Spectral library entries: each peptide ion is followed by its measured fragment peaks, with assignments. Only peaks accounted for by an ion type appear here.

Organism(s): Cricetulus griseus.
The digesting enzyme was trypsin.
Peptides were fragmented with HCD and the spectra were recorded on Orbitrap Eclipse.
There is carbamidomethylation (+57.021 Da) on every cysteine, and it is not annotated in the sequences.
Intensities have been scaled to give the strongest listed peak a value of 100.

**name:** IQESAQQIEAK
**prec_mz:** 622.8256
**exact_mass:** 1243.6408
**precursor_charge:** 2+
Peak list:
1131.55 5 = y10
1114.53 14 = y10-NH3
1003.50 100 = y9
986.47 5 = y9-NH3
985.49 10 = y9-H2O
874.46 47 = y8
787.43 13 = y7
768.34 6 = b7-NH3
716.39 14 = y6
699.36 6 = y6-NH3
657.32 6 = b6
588.34 11 = y5
557.28 29 = y10-H2O²⁺
460.27 11 = y4
371.19 8 = b3
347.19 12 = y3
329.18 6 = y3-H2O
258.11 11 = internal QE
242.15 51 = b2
225.12 25 = b2-NH3
218.15 14 = y2
214.15 5 = a2
201.09 6 = internal EA
173.09 10 = internal EA-CO
147.11 12 = y1
130.09 5 = y1-NH3
Reliability: 0.99

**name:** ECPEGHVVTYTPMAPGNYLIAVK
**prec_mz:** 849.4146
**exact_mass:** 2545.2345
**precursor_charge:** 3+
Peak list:
1572.69 6 = b14
1273.71 39 = y12
1255.54 19 = b11-H2O
1176.63 11 = y11
1172.50 10 = b10
1154.50 8 = b10-H2O
1045.60 28 = y10
1009.43 9 = b9
991.42 11 = b9-H2O
974.57 100 = y9
908.39 12 = b8
890.38 8 = b8-H2O
877.51 12 = y8
809.32 12 = b7
791.31 6 = b7-H2O
676.80 8 = b12-H2O²⁺
628.27 9 = b11-H2O²⁺
545.27 8 = internal PGNYL
523.30 10 = y10²⁺
487.79 39 = y9²⁺
430.30 6 = y4
317.22 7 = y3
300.14 22 = internal PMA
290.08 14 = b2
272.07 7 = b2-H2O
229.10 25 = internal PM
201.11 17 = internal PM-CO
Reliability: 0.99

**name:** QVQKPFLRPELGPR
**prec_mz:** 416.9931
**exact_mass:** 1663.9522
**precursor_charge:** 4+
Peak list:
591.34 100 = y10²⁺
542.82 20 = y9²⁺
469.28 15 = y8²⁺
442.27 8 = y4
412.74 32 = y7²⁺
412.49 45 = precursor-H2O⁴⁺
394.56 16 = y10³⁺
338.18 7 = b3-H2O
329.19 12 = y3
175.12 11 = y1
Reliability: 0.99